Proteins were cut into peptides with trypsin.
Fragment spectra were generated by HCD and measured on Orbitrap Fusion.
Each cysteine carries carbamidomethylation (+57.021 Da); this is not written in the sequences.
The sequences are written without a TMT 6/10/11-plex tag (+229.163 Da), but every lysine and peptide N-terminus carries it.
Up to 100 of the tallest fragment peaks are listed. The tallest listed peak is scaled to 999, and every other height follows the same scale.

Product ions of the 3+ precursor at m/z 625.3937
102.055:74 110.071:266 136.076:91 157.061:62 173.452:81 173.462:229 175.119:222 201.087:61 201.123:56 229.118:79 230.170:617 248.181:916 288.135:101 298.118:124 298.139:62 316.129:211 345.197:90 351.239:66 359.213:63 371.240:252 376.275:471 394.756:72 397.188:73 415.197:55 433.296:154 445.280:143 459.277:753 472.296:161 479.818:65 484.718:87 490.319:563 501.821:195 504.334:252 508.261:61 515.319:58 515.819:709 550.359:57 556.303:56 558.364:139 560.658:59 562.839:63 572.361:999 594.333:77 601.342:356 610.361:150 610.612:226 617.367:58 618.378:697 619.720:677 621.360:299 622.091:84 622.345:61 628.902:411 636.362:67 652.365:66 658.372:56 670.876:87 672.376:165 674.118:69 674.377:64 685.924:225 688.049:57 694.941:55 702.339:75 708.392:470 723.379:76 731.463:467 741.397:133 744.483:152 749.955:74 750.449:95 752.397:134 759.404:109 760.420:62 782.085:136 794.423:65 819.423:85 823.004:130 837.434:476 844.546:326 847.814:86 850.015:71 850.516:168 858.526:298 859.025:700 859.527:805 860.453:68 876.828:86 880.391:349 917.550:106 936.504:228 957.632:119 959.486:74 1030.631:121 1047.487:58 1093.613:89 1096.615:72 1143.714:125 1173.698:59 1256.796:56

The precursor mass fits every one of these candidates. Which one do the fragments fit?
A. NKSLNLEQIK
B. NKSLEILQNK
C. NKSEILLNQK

C

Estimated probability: 0.99
Annotation:
| m/z | ion |
|---|---|
| 102.055 | imm. E |
| 230.170 | tag ion |
| 351.239 | b2++ |
| 376.275 | y1 |
| 394.756 | b3++ |
| 459.277 | b4++ |
| 504.334 | y2 |
| 515.819 | b5++ |
| 572.361 | b6++ |
| 618.378 | y3 |
| 619.720 | precursor-NH3+++ |
| 628.902 | b7++ |
| 685.924 | b8++ |
| 731.463 | y4 |
| 749.955 | b9++ |
| 844.546 | y5 |
| 917.550 | b4 |
| 957.632 | y6 |
| 1030.631 | b5 |
| 1143.714 | b6 |
| 1173.698 | y8 |
| 1256.796 | b7 |